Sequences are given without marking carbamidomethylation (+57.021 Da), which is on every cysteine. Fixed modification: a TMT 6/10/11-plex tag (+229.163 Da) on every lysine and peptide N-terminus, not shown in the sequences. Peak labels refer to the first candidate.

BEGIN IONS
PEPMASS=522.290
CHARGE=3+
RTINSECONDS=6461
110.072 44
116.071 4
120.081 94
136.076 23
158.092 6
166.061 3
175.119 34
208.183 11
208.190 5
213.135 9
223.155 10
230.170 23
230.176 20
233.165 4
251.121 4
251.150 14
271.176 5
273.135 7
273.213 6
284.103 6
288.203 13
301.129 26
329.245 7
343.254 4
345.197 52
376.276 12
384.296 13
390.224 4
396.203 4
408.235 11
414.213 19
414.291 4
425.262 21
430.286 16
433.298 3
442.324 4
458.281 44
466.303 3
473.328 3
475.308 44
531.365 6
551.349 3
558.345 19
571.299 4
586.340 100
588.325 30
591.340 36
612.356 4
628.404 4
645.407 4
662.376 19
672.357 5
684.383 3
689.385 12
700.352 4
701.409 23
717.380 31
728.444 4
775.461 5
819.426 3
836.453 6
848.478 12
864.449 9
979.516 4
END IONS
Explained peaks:
586.34 b3
120.08 immonium F
345.20 b1
458.28 b2
110.07 immonium H
175.12 y1
717.38 b4
588.33 y4
301.13 int(YH)
701.41 y5
230.17 cleaved tag
136.08 immonium Y
425.26 y3
414.21 int(LYH)
558.35 a3
430.29 a2
251.15 int(HL)
288.20 y2
848.48 y6
689.39 a4
408.24 y3-NH3
223.16 int(HL-CO)
213.14 y3²⁺
864.45 b5
273.14 int(YH-CO)
836.45 a5
158.09 y1-NH3
271.18 y2-NH3
700.35 b4-NH3
571.30 y4-NH3
979.52 y7
684.38 y5-NH3
Matches:
1) DLQMFLYHLR - confident
Molecular formula: C70[13C]4H114N17[15N]O17S
Calculated mass: 1563.8435 Da
Organism: Homo sapiens
Precursor neutral mass: 1563.848 Da

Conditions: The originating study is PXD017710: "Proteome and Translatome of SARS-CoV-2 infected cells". The sample was sourced from Homo sapiens. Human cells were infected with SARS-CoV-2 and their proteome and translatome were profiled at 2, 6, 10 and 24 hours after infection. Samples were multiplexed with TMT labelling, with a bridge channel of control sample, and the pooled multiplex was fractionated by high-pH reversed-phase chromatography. The sample: run type: fraction series; material: cells; fraction: 7. Digestion of the proteins employed trypsin. The instrument in this experiment was Q Exactive HF; ions were fragmented by HCD.